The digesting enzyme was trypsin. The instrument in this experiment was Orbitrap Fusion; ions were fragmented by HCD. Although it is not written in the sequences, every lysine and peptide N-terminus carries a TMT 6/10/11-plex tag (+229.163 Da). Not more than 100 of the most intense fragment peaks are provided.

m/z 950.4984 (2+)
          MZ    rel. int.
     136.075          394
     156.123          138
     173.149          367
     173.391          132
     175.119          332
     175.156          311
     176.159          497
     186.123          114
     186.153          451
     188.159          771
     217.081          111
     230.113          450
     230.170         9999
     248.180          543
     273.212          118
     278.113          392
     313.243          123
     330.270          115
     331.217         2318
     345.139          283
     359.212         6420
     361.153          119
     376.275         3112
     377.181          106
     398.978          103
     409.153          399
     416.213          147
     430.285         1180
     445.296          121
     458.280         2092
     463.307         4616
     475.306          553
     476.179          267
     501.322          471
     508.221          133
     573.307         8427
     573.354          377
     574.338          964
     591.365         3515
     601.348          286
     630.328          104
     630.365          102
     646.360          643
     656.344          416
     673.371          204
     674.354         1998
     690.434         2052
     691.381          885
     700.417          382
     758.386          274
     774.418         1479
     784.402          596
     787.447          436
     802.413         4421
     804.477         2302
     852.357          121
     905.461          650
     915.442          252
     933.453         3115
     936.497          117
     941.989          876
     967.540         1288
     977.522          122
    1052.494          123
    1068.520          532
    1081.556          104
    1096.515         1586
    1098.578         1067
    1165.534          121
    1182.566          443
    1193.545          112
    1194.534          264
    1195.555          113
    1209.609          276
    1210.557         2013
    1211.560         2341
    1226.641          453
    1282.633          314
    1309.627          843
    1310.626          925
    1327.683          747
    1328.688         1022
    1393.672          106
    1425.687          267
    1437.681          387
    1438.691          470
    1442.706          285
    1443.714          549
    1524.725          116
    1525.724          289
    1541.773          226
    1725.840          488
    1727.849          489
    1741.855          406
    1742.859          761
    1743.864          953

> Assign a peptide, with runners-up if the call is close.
{"EVDTQMYNVQSK": "99%"}

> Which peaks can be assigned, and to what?
230.170: cleaved tag, 573.307: b3, 359.212: b1, 463.307: y2, 802.413: b5, 591.365: y3, 933.453: b6, 376.275: y1, 1211.560: b8 isotope, 331.217: a1, 804.477: y5, 458.280: b2, 690.434: y4, 1210.557: b8, 674.354: b4, 1096.515: b7, 774.418: a5, 967.540: y6, 430.285: a2, 1098.578: y7, 1328.688: y9 isotope, 574.338: y3-NH3, 1310.626: b9 isotope, 941.989: prec-NH3^2, 1309.627: b9, 1327.683: y9, 905.461: a6, 646.360: a4, 784.402: b5-H2O, 1068.520: a7, 1438.691: b10 isotope, 1226.641: y8, 230.113: internal-TQ, 1182.566: a8, 787.447: y5-NH3, 656.344: b4-H2O, 409.153: internal-MYN, 136.075: immonium Y, 278.113: internal-YN, 1437.681: b10, 573.354: y3-H2O, 1442.706: y10, 345.139: internal-DTQ, 1209.609: y8-NH3, 476.179: internal-DTQM, 1425.687: y10-NH3, 915.442: b6-H2O, 1541.773: y11, 508.221: internal-MYNV, 445.296: y2-H2O, 361.153: internal-TQM, 1524.725: b11, 217.081: internal-DT, 377.181: internal-YNV, 1081.556: y7-NH3

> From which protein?
Tubulin beta chain (betaTub97EF, Q9VAX7), residues 325 to 336.

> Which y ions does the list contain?
y1, y2, y3, y4, y5, y6, y7, y8, y9, y10 and y11.

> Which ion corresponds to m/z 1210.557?
m/z 1210.557 is due to b8, that is, the first 8 residues (EVDTQMYN), charge 1+.

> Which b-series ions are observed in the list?
b1, b2, b3, b4, b5, b6, b7, b8, b9, b10 and b11.